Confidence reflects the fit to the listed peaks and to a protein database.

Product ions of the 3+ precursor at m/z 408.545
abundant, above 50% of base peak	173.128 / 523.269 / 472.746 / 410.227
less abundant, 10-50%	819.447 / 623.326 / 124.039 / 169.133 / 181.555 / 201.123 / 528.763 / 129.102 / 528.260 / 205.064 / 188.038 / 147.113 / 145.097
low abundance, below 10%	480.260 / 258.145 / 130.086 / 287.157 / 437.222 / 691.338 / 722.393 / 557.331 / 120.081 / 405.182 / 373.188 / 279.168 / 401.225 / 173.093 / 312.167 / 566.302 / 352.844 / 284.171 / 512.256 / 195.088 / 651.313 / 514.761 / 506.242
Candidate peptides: {"SLGM[+15.9949]PVGPNAHK": "99%"}
Formula: C52H86N16O16S
Intensity explained: 51%
Observed mass: 1222.613 Da
Residues whose order the peaks leave open: S1-L2, P8-A10
Assignments: y1 = 147.11; y2 = 284.17; y5 = 566.30; y6 = 623.33; y6²⁺ = 312.17; y7 = 722.39; y8 = 819.45; y8²⁺ = 410.23; y10²⁺ = 512.26; b2 = 201.12; b3 = 258.15; b4 = 405.18; y1-H2O = 129.10; y1-NH3 = 130.09; a2 = 173.13; int. GM[+15.9949] = 205.06

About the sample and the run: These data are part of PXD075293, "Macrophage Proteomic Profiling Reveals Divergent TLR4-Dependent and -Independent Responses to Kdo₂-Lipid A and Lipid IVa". Sample from Mus musculus. Experimental condition: strain: immortalized bone-marrow-derived macrophages (iBMDM); material: cells; genotype: wild type; treatment: Pam3CSK4 priming then transfected Kdo2-lipid A (double stimulation); time: 6 h priming then 24 h transfection. The proteins had been digested by trypsin. Which instrument and fragmentation? LTQ Orbitrap Elite and HCD.